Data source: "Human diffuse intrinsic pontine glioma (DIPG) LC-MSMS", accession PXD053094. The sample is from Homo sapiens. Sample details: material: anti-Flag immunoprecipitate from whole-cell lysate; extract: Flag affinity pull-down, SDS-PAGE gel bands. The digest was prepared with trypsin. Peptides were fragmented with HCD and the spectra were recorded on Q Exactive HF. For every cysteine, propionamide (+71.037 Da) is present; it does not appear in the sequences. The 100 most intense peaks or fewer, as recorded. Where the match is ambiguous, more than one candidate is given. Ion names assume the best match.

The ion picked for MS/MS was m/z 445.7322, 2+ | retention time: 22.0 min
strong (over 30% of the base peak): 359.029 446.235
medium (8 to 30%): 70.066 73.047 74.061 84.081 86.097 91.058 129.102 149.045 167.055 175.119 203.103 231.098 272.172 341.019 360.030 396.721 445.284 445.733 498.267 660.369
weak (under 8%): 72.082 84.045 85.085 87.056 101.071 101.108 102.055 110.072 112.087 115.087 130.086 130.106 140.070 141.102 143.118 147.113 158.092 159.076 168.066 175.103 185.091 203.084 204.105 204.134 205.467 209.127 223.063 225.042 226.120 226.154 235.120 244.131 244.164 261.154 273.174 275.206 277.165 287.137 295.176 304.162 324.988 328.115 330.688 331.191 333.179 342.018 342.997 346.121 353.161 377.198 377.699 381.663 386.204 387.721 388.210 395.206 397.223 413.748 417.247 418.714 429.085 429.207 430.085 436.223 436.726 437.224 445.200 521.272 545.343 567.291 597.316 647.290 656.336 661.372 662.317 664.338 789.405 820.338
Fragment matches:
* 175.119 = y1
* 304.162 = y2
* 417.247 = y3
* 545.343 = y4
* 660.369 = y5
* 330.688 = y5(2+)
* 789.405 = y6
* 395.206 = y6(2+)
* 231.098 = b2
* 346.121 = b3
* 158.092 = y1-NH3
* 287.137 = y2-NH3
* 386.204 = y6-H2O(2+)
* 328.115 = b3-H2O
* 74.061 = a1
* 203.103 = a2
* 436.726 = p-H2O(2+)
* 445.733 = p(2+)
* 84.045 = immonium E-H2O
* 84.081 = immonium K-NH3
* 86.097 = immonium L/I
* 101.108 = immonium K
* 102.055 = immonium E
* 112.087 = immonium R-NH3
* 85.085 = immonium K-NH3+i
* 204.105 = a2+i
* 331.191 = y5(2+)+i
* 437.224 = p-H2O(2+)+i
* 661.372 = y5+i
Proposed sequence: TEDKIER
Est. probability: 99%
Chemical formula: C36H63N11O15 | Theoretical neutral mass: 889.4505 Da | Mass error: -0.7 ppm | Bonds covered: 6 of 6 | From protein: Constitutive coactivator of PPAR-gamma-like protein 2 (FAM120C, Q9NX05) | Location: 389-395 | Measured neutral mass: 889.450 Da | Order taken from the database: none